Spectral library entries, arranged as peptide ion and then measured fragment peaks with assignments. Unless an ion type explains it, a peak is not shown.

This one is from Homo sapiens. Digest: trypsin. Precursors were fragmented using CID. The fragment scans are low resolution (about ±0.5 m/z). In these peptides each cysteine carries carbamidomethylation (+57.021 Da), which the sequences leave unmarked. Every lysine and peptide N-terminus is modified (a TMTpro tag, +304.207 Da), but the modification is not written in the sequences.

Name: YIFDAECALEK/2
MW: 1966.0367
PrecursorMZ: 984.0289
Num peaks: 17
451.53 61 y1
468.33 21 b1
581.45 32 b2
728.55 25 b3
843.61 100 b4
914.79 32 b5
924.79 53 y5
975.47 29 precursor-H2O++
1035.91 22 y6-H2O
1043.73 32 b6
1053.73 26 y6
1124.82 83 y7
1239.92 33 y8
1386.99 46 y9
1388.13 44 y9 isotope
1500.19 36 y10
1517.07 61 b10
Confidence: 99%